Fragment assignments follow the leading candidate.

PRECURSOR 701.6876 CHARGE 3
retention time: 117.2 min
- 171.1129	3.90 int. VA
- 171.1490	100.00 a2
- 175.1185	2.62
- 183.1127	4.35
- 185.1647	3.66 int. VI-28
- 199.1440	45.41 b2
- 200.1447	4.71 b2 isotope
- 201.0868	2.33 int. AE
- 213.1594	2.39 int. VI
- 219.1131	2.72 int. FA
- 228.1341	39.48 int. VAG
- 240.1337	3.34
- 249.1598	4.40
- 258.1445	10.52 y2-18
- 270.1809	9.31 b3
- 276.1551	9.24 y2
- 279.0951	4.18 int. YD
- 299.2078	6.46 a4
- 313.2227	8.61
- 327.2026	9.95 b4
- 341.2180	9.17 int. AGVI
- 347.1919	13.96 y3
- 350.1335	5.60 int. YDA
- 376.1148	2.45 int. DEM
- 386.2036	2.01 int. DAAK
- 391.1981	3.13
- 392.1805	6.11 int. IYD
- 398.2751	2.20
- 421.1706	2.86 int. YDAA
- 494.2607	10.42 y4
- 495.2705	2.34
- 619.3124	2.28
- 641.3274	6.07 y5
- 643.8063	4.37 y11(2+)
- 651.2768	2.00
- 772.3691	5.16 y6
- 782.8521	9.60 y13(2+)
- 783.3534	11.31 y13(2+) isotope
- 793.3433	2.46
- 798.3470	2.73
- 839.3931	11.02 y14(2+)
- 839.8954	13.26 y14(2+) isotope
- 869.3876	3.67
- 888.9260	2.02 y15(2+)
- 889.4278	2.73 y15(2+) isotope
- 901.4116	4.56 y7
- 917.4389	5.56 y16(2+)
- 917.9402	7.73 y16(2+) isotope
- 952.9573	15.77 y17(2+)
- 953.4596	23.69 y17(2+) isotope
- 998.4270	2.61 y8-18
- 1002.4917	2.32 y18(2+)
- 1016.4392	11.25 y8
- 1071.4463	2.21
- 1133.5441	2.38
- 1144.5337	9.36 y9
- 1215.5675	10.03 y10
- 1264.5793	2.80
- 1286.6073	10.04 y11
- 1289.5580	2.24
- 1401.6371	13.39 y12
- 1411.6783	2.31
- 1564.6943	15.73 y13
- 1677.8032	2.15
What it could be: {"VVAGVIYDAAKDEMFFAEK": "near certain"}
PTMs: none | Elemental formula: C97H147N21O29S | Cleavages seen: 17 of 18 | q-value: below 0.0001 | Protein's organism: Ruegeria pomeroyi | Order taken from the database: E18-K19

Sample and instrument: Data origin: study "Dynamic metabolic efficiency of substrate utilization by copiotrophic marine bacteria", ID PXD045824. Organisms in this study: Alteromonas macleodii and Ruegeria pomeroyi DSS-3. Experimental condition: strain: DSS-3; material: cells; medium: acetate. The digesting enzyme was trypsin. MS instrument: Orbitrap Fusion.